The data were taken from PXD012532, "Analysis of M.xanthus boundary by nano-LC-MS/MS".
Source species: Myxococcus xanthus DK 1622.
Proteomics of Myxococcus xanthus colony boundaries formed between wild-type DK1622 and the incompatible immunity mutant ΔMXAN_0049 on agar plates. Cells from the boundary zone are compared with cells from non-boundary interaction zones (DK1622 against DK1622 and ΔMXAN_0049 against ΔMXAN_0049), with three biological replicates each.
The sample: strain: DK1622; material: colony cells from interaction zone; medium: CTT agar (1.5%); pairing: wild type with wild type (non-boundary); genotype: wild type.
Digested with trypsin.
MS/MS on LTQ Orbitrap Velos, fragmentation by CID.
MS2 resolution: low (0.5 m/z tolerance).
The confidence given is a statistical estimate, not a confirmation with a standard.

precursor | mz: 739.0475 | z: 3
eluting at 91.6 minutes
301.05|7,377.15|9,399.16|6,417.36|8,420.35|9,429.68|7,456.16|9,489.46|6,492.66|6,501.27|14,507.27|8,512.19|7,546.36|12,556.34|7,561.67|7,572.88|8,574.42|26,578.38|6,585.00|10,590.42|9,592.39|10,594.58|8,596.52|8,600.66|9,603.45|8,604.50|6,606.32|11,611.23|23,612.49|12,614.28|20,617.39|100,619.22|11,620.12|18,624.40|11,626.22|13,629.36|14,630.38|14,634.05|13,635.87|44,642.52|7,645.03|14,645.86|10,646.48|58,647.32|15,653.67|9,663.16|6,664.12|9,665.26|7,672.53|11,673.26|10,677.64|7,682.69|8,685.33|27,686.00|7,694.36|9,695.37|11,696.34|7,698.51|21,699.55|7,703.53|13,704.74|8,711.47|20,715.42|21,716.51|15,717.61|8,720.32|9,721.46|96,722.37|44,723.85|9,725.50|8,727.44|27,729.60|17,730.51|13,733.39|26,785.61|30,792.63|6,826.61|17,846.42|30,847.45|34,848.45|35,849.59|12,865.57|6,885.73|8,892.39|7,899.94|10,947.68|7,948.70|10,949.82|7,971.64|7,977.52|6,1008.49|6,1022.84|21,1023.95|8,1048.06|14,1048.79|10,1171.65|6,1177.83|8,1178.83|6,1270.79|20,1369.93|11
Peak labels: {"420.35": "y4", "646.48": "y6 +PE", "846.42": "y8 +LS", "417.36": "b4", "698.51": "b7 +PAL", "971.64": "b10 +SDA", "1171.65": "b12 +SL", "1270.79": "b13 +V", "635.87": "b13++", "1369.93": "b14 +V", "629.36": "y6-NH3", "715.42": "y7-H2O", "785.61": "b8 or b16++", "647.32": "y6 iso1", "699.55": "b7 iso1"}
Best hit: GIMDPALSDASLVVLSPETSGR, 99%
Elemental formula: C94H159N25O34S | Monoisotopic mass: 2214.1202 Da | Precursor error: +0.2 ppm | Matched intensity: 20% | Backbone bonds with an ion: 8 of 21 | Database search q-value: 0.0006 | Protein: Tetratricopeptide repeat protein (MXAN_0945, Q1DDR7) | Residues whose order the peaks leave open: G1-D4, P5-L7, S8-A10, S11-L12, L15-S16, P17-E18, T19-R22